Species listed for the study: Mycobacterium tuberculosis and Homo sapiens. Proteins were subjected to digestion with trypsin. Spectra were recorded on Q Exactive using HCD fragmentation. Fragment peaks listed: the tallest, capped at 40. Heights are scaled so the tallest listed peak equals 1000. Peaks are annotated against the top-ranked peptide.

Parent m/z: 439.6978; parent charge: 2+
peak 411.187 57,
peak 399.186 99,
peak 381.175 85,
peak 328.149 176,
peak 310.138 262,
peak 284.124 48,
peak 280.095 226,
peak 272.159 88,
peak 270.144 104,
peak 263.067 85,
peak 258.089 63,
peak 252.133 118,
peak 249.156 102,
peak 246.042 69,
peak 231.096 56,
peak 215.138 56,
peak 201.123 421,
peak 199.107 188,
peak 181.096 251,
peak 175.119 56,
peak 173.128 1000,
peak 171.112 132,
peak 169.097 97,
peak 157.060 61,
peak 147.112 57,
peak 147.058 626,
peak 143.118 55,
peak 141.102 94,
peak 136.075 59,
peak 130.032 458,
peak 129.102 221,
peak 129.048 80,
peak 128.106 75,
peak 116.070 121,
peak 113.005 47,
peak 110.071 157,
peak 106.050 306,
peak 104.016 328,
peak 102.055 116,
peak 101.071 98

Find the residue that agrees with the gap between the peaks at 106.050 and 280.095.
Peak-to-peak difference 174.045; matches cysteine (C) with propionamide, residue mass 174.046.

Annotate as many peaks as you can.
102.055 -> imm. E | 106.050 -> y1 | 173.128 -> a2 | 201.123 -> b2 | 252.133 -> int. APT-H2O | 270.144 -> int. APT | 272.159 -> b3 | 280.095 -> y2 | 310.138 -> int. PTE-H2O | 328.149 -> int. PTE | 399.186 -> int. APTE

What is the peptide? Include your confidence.
TVAPTEC[Propionamide]S
Estimated confidence: 0.90
Not ruled out: -

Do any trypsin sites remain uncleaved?
None were missed.

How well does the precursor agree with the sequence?
The deviation from the calculated m/z of 439.6998 is -4.6 ppm.

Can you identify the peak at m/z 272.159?
The peak at m/z 272.159 belongs to b3, i.e. the first 3 residues (TVA), charge 1+.

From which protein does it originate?
Immunoglobulin lambda-1 light chain (P0DOX8, Homo sapiens), residues 209 to 216; number of other genes with the same peptide: 4.